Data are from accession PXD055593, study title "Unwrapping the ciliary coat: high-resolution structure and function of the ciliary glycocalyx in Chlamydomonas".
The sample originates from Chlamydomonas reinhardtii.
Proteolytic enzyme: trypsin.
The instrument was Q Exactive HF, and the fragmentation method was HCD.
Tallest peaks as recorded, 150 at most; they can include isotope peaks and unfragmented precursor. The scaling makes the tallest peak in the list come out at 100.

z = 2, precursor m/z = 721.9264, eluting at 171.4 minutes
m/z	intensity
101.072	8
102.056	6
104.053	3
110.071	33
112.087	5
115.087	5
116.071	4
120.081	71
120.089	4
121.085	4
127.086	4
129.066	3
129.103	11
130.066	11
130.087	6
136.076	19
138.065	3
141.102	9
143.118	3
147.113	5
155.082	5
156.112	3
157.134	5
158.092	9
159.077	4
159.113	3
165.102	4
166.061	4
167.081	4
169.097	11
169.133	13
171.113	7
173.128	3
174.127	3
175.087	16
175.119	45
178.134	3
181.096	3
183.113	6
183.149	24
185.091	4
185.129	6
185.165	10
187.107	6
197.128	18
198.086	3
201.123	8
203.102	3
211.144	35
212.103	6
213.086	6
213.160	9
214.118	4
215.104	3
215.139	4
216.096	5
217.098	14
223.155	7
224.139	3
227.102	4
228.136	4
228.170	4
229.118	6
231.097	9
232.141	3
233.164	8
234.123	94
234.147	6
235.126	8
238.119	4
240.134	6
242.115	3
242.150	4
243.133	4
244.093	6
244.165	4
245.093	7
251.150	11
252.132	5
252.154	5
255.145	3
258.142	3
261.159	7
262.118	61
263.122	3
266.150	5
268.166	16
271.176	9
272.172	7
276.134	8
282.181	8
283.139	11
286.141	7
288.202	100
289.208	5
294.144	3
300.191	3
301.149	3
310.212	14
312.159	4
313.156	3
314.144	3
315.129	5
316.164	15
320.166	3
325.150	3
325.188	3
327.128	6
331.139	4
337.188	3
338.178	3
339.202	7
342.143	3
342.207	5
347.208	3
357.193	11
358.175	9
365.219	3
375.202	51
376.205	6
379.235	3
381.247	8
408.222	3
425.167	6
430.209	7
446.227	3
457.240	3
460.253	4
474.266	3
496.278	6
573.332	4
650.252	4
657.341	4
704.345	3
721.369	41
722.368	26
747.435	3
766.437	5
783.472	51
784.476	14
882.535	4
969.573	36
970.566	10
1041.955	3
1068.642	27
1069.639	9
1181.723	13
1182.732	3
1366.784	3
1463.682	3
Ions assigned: y1 at 175.119, y2 at 288.202, y5 at 573.332, y7 at 783.472, y8 at 882.535, y10 at 1068.642, y11 at 1181.723, b2 at 262.118, b3 at 375.202, b4 at 474.266, b9 at 969.573, y1-17 at 158.092, y2-17 at 271.176, y7-17 at 766.437, b2-17 at 245.093, b3-18 at 357.193, b3-17 at 358.175, b4-17 at 457.240, a2 at 234.123, a3 at 347.208, VA-28 internal at 143.118, VS-28 internal at 159.113, VS-18 internal at 169.097, VP-28 internal at 169.133, VA internal at 171.113, PL-28 internal at 183.149, LV-28 internal at 185.165, VS internal at 187.107, VP internal at 197.128, DL-28 internal at 201.123, PL internal at 211.144, LV internal at 213.160, DL internal at 229.118, FL-28 internal at 233.164, FL internal at 261.159, LVS-18 internal at 282.181, VAD internal at 286.141, LVS internal at 300.191, VPL internal at 310.212, PLVA internal at 381.247, PLVAD internal at 496.278, R-17 immonium at 112.087, F immonium at 120.081, F immonium isotope at 121.085, a2 isotope at 235.126, b2 isotope at 263.122, y2 isotope at 289.208, b3 isotope at 376.205, y7 isotope at 784.476, y10 isotope at 1069.639, y11 isotope at 1182.732
Top hit: NFLVSVPLVADLR (confidence 0.99)
Modified residues: none | Elemental formula: C67H111N17O18 | Precursor mass error: +6.2 ppm | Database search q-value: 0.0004 | Precursor neutral mass: 1441.838 Da